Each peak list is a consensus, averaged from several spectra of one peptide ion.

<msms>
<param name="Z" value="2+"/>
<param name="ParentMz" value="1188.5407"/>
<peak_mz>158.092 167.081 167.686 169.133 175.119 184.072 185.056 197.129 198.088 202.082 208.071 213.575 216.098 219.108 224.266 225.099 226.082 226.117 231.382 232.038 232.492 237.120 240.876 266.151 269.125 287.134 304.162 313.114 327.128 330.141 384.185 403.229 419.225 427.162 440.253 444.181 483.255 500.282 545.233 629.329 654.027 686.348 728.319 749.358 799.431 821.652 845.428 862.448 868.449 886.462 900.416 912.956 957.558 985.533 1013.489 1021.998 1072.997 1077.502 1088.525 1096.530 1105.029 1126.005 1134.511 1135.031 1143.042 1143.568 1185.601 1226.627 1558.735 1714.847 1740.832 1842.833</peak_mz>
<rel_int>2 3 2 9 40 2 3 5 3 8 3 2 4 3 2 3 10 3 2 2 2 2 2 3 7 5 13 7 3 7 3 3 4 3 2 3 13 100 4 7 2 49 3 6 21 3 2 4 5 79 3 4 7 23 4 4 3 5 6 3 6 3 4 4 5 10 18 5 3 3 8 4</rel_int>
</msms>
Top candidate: SNQNTCINQMPC(cam)VSLGEPVER - very high, 99%
Molecular formula: C95H158N30O35S3
Explained intensity: 68%
Source protein: DNA-directed RNA polymerase subunit beta (rpoB, P0A8V2)
Location: 759-779
Species: Escherichia coli
Residues whose order the peaks leave open: S1-N2, C6-C12
Marked peaks: 500.282 (y(4)), 886.462 (y(8)), 686.348 (y(6)), 175.119 (y(1)), 985.533 (y(9)), 799.431 (y(7)), 483.255 (y(4)-NH3), 304.162 (y(2)), 169.133 (internal-PV-CO), 202.082 (b(2)), 330.141 (b(3)), 313.114 (b(3)-NH3), 629.329 (y(5)), 197.129 (internal-PV), 868.449 (y(8)-H2O), 287.134 (y(2)-NH3), 545.233 (b(5)), 216.098 (internal-NT), 198.088 (internal-NT-H2O), 403.229 (y(3)), 185.056 (b(2)-NH3), 427.162 (b(4)-NH3), 444.181 (b(4)), 158.092 (y(1)-NH3), 184.072 (b(2)-H2O)

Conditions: Species sampled: Escherichia coli. Tandem mass spectra were obtained by HCD.